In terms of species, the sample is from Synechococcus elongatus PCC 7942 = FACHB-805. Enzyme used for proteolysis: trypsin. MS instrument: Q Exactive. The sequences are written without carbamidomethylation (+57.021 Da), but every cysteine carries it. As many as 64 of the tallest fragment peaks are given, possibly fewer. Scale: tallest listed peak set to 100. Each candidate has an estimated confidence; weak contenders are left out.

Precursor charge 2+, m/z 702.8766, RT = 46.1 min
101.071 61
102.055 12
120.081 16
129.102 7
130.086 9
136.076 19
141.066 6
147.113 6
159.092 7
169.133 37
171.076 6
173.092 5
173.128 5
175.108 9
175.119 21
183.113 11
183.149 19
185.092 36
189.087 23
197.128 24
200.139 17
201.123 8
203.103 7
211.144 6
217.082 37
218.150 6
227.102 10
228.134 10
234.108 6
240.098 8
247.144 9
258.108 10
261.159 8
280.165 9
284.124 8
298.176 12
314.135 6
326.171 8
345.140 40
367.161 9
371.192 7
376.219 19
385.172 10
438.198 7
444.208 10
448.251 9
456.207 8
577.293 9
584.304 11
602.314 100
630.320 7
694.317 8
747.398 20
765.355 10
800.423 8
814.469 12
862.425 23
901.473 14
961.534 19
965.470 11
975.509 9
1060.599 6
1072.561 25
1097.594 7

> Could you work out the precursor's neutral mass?
M = (m/z − 1.00728) × 2 = 1403.739 Da.

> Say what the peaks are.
[(147.113, "y1 +K"), (218.150, "y2 +A"), (376.219, "y4 +GT"), (602.314, "y6 +PE"), (814.469, "y8 +LV"), (961.534, "y9 +F"), (1060.599, "y10 +V"), (217.082, "b2 +SE"), (345.140, "b3 +Q"), (444.208, "b4 +V"), (129.102, "y1-H2O"), (130.086, "y1-NH3"), (200.139, "y2-H2O"), (201.123, "y2-NH3"), (584.304, "y6-H2O"), (189.087, "a2"), (284.124, "int(PEG)"), (326.171, "int(VPE)"), (385.172, "int(PEGT)"), (456.207, "int(PEGTA)"), (101.071, "imm(Q)"), (102.055, "imm(E)"), (120.081, "imm(F)")]

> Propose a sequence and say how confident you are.
SEQVFLVPEGTAK (prob. 90%)

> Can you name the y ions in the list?
y1, y2, y4, y6, y8, y9 and y10.